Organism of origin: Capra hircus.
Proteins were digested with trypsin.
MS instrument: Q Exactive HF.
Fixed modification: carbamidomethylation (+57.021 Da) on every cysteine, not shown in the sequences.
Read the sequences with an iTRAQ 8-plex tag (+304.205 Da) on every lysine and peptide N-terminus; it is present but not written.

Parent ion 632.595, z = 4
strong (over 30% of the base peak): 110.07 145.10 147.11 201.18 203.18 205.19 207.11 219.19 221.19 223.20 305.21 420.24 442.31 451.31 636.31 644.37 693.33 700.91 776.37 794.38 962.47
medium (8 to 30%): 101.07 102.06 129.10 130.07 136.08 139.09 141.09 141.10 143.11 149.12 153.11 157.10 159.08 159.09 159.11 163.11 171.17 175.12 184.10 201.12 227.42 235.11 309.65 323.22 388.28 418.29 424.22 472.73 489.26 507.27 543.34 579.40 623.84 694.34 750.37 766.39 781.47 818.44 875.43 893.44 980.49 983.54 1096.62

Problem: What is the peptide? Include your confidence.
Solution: DSEGTVSFLSDSDKK, 99%

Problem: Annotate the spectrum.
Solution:
776.37  b5-H2O
420.24  b1
451.31  y1
794.38  b5
693.33  b4
644.37  y6 2+
305.21  cleaved tag
962.47  b7-H2O
636.31  b3
442.31  y2 2+
700.91  y7 2+
980.49  b7
102.06  imm(E)
507.27  b2
543.34  y4 2+
893.44  b6
875.43  b6-H2O
489.26  b2-H2O

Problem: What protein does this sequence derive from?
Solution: Phosphodiesterase (A0A8C2PK41), residues 107 to 121 (other genes whose proteins hold it: 6).

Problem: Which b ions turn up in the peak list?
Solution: b1, b2, b3, b4, b5, b6 and b7.